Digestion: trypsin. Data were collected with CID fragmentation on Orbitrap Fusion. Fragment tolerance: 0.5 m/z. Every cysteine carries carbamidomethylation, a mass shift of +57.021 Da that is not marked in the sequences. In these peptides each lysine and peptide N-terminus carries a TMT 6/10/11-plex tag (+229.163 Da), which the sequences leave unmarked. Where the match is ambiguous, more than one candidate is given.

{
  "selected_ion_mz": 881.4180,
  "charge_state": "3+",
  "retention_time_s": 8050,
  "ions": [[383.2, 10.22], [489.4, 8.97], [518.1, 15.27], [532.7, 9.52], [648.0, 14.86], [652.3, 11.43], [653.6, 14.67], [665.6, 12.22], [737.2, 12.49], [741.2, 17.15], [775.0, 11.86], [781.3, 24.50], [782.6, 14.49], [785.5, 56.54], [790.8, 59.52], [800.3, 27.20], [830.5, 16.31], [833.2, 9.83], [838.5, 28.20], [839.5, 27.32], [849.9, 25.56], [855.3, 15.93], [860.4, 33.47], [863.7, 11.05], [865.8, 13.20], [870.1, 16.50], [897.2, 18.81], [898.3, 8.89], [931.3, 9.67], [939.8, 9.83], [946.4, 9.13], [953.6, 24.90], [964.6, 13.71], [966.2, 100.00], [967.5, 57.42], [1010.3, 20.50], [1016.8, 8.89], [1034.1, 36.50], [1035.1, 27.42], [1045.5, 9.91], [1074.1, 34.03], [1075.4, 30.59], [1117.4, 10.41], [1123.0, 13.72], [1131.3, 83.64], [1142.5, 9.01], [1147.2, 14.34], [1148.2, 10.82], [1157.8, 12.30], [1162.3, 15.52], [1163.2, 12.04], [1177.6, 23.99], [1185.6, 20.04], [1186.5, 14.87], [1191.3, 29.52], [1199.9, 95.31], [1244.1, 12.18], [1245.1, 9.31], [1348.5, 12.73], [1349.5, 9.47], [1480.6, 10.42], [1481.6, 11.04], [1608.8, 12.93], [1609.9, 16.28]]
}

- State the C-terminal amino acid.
  Glutamate (E).

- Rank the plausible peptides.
  VCYEGQPVGEFIHCLQNHPE 99%

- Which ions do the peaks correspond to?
  y10^2 = 648.0 | b3 = 652.3 | y6 = 737.2 | y12^2 = 741.2 | b4 = 781.3 | y13^2 = 790.8 | y7 = 897.2 | y7+i = 898.3 | y16^2 = 931.3 | b14^2 = 953.6 | b6 = 966.2 | b15^2 = 1010.3 | y8 = 1034.1 | y8+i = 1035.1 | b16^2 = 1074.1 | b17^2 = 1131.3 | y9 = 1147.2 | y9+i = 1148.2 | y19^2 = 1157.8 | b18^2 = 1199.9 | b10 = 1348.5 | b10+i = 1349.5 | y12 = 1480.6 | y12+i = 1481.6 | b12 = 1608.8

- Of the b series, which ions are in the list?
  b3, b4, b6, b10, b12, b14, b15, b16, b17 and b18.

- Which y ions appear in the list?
  y6, y7, y8, y9, y10, y12, y13, y16 and y19.

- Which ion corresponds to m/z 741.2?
  Assignment for m/z 741.2: y12^2, i.e. the last 12 residues (GEFIHCLQNHPE), charge 2+.

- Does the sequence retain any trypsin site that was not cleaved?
  None.